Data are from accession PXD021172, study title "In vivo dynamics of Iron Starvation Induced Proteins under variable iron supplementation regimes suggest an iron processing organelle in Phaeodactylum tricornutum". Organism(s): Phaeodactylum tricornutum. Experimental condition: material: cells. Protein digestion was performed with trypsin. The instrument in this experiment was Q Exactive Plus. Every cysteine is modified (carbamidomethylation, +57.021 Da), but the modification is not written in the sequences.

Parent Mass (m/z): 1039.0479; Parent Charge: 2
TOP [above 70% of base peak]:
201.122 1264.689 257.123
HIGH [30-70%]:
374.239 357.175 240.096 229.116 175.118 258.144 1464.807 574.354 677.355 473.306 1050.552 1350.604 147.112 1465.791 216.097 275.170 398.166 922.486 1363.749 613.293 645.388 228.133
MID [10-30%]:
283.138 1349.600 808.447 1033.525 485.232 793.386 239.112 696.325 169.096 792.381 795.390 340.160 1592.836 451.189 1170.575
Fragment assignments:
y1 +K 147.112
y2 +Q 275.170
y3 +V 374.239
y4 +V 473.306
y5 +T 574.354
y6 +A 645.388
y7 +Y 808.447
y8 +N 922.486
y9 +Q 1050.552
y11 +TL 1264.689
y12 +V 1363.749
y13 +T 1464.807
y14 +Q 1592.836
b2 +DL 229.116
b3 +Q 357.175
b4 +Q 485.232
b5 +Q 613.293
y2-NH3 258.144
y9-NH3 1033.525
b6-H2O 696.325
b7-H2O 795.390
a2 201.122
VQ internal 228.133
QQ internal 257.123
Suggested sequence: DLQQQTVTLQNYATVVQK
Estimated confidence: high
Modified residues: none | Formula: C90H149N25O31 | Theoretical neutral mass: 2076.0851 Da | Error: -1.9 ppm | Explained intensity: 67% | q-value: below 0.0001 | Source protein: Uncharacterized protein (PTTT1_LOCUS3688, A0A8J9X132) | Position in protein: 80-97 | Organism: Phaeodactylum tricornutum | Measured neutral mass: 2076.081 Da | Order taken from the database: D1-L2, T8-L9